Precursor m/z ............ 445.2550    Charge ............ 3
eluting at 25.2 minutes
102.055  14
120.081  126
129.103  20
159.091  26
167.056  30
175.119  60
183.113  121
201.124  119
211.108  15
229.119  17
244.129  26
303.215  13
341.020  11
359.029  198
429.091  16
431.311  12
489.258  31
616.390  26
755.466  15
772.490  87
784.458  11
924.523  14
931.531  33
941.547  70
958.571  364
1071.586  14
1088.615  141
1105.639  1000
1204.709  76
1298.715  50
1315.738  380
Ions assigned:
175.119	y1 +R
303.215	y2 +K
431.311	y3 +K
616.390	y5 +GQ
772.490	y6 +R
958.571	y7 +W
1105.639	y8 +F
1204.709	y9 +V
229.119	b2 +EV
755.466	y6-NH3
941.547	y7-NH3
1088.615	y8-NH3
211.108	b2-H2O
102.055	a1
201.124	a2
120.081	Imm-F
159.091	Imm-W
Rank 1: EVFWRGQKKR
P(correct): 99%
PTMs: none | Formula: C61H96N20O14 | Monoisotopic mass: 1332.7415 Da | Bonds covered: 8 of 9 | Organism: Homo sapiens

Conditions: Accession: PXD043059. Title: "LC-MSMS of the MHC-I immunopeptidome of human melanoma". Source organism: Homo sapiens. The peptides were analyzed without enzymatic digestion. Spectra from orbitrap.